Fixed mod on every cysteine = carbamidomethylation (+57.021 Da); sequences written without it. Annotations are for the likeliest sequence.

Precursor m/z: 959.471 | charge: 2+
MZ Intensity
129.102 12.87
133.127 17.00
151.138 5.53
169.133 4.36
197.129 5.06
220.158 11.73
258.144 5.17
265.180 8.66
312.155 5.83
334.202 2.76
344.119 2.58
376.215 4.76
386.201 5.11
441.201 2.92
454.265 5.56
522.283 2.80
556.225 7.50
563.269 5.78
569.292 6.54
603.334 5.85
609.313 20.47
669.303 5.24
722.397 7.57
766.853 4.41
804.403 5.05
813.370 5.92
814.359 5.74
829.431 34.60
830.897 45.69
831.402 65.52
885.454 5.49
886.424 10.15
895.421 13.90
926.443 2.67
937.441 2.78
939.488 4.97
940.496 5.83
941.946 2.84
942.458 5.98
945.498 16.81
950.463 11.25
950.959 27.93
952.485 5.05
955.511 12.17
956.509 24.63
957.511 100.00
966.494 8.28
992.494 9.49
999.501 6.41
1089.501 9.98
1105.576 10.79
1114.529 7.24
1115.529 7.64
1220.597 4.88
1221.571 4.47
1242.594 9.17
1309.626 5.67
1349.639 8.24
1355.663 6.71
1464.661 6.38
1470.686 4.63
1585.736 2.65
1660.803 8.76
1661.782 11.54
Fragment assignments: {"603.334": "y4+", "829.431": "y6+", "992.494": "y7+", "1105.576": "y8+", "1220.597": "y9+", "1349.639": "y10+", "1464.661": "y11+", "1660.803": "y13+", "830.897": "y13++", "895.421": "y14++", "258.144": "b2+", "454.265": "b4+", "569.292": "b5+", "813.370": "b7+", "926.443": "b8+", "1089.501": "b9+", "886.424": "b14++", "129.102": "y1-H2O+", "950.463": "parent-H2O++", "950.959": "parent-NH3++", "312.155": "int PVD", "556.225": "int PVDED", "669.303": "int PVDEDL", "831.402": "y13++ isotope"}
Assignment: KEPVDEDLYPEHYRK
Probability: 99%
Modified residues: none
Elemental formula: C86H128N22O28
Calculated mass: 1916.9268 Da
Share of listed intensity explained: 46%
Backbone bonds with an ion: 10 of 14
Protein: DNA (cytosine-5)-methyltransferase 1 (DNMT1, P26358)
Residues: 961-975
Taxon: Homo sapiens
Precursor neutral mass: 1916.927 Da
Order not shown by the fragments: P3-V4, P10-E11, H12-R14

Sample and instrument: The sample was taken from Homo sapiens. Experimental condition: extract: whole proteome; method: triplex SILAC (light/medium/heavy), basic reversed-phase fractionation, Q Exactive; silac mix: light lenalidomide 1 uM, medium lenalidomide 10 uM, heavy DMSO; fraction: 10. Protease used: trypsin. Fragmentation mode: HCD.